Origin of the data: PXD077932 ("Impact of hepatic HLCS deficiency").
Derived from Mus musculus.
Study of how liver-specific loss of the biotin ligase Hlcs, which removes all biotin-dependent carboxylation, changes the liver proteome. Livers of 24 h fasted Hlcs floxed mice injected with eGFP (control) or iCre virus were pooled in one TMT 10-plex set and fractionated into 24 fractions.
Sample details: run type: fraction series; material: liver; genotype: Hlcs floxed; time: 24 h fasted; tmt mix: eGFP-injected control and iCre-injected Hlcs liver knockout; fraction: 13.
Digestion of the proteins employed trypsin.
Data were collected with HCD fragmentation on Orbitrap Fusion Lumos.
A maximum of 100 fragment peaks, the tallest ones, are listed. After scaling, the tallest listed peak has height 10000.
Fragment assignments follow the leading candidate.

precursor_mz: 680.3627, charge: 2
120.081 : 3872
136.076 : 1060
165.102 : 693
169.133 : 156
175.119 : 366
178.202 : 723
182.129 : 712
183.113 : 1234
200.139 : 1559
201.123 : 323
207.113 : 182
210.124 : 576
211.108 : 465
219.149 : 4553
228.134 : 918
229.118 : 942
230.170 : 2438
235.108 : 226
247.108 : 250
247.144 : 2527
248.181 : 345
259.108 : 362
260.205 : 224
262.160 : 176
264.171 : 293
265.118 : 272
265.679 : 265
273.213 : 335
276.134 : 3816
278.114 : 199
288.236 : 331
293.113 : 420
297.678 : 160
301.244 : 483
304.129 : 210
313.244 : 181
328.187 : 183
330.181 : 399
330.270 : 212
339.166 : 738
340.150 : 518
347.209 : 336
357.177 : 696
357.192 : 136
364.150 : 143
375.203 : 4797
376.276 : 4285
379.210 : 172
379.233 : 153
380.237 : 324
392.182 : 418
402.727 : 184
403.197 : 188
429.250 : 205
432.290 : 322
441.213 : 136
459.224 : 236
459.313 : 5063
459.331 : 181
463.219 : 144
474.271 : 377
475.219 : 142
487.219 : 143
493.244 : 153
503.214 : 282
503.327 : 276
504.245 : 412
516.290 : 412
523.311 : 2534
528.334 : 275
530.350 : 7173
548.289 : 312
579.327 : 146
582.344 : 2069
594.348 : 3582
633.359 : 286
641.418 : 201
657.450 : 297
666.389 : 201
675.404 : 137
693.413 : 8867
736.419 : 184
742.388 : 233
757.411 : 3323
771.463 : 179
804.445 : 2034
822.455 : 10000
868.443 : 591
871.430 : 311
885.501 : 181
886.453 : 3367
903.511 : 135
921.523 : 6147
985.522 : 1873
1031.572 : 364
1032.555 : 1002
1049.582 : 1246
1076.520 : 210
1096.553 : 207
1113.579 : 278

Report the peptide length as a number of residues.
It has 9 residues.

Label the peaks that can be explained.
376.276 → y1
523.311 → y2
594.348 → y3
757.411 → y4
379.210 → y4++
886.453 → y5
985.522 → y6
1113.579 → y7
247.144 → b2
375.203 → b3
474.271 → b4
459.313 → y2-CH4SO
530.350 → y3-CH4SO
693.413 → y4-CH4SO
822.455 → y5-CH4SO
868.443 → y5-H2O
921.523 → y6-CH4SO
1049.582 → y7-CH4SO
1096.553 → y7-NH3
548.289 → y7-H2O++
357.192 → b3-H2O
219.149 → a2
347.209 → a3
339.166 → int QVE-H2O
357.177 → int QVE
364.150 → int EYA
392.182 → int VEY
463.219 → int VEYA
504.245 → int FQVE
120.081 → imm(F)
136.076 → imm(Y)
230.170 → whole tag

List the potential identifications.
VFQVEYAM[Oxidation]K[TMT6plex]
Conf.: 99%
Lower-ranked matches: -

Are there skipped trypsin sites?
No.

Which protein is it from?
Proteasome subunit alpha type-3 (Psma3, O70435), residues 21 to 29.